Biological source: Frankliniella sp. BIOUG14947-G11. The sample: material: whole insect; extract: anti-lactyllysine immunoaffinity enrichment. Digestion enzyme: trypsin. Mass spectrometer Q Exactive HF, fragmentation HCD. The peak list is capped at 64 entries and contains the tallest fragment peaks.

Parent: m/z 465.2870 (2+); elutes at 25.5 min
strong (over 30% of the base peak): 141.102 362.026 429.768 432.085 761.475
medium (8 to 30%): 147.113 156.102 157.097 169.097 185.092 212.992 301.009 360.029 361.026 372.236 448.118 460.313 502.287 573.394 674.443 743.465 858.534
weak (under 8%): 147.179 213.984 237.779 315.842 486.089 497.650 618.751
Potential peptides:
1. APSTIK[+72.0211]IK - 0.90
Modified residues: lactylation on K6
Monoisotopic mass: 928.5593 Da
Share of listed intensity explained: 65%
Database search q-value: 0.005
Observed mass: 928.559 Da
Specificity: one end was not made by the enzyme
Order taken from the database: K6-I7
Ions assigned: 761.475 -> y6, 429.768 -> y7++, 141.102 -> a2, 169.097 -> b2, 674.443 -> y5, 460.313 -> y3, 147.113 -> y1, 185.092 -> internal PS, 573.394 -> y4, 157.097 -> internal PS-CO, 743.465 -> y6-H2O, 502.287 -> internal STIK[+72.0211], 858.534 -> y7, 372.236 -> y6-H2O++